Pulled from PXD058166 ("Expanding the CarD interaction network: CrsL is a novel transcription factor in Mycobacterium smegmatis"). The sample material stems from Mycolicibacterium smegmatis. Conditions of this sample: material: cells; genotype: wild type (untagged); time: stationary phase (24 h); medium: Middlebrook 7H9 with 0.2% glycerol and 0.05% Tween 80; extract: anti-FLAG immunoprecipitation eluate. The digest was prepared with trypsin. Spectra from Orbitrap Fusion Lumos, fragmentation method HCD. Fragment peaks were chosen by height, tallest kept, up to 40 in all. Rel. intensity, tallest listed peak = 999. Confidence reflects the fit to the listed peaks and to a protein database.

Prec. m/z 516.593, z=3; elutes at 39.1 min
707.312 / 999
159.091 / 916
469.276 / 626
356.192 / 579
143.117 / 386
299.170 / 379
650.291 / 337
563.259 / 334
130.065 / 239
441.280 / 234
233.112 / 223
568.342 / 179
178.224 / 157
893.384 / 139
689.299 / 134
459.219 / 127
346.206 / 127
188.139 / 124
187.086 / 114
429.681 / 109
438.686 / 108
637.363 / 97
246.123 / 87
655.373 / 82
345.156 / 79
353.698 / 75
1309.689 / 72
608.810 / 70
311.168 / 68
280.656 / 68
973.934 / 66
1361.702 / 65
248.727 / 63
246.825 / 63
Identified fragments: 346.206 y3 +AQK; 563.259 y5 +GC(cam); 650.291 y6 +S; 707.312 y7 +G; 893.384 y8 +W; 299.170 b2 +(cam)-LQ; 356.192 b3 +G; 469.276 b4 +I; 568.342 b5 +V; 655.373 b6 +S; 689.299 y7-H2O; 345.156 y7-H2O^2; 438.686 y8-NH3^2; 637.363 b6-H2O; 143.117 a1; 441.280 a4; 159.091 imm(W)
Proposed sequence: (cam)-LQGIVSWGSGC(cam)AQK
Confidence: moderate, 75%
Other candidates: something unlisted - very low, 25%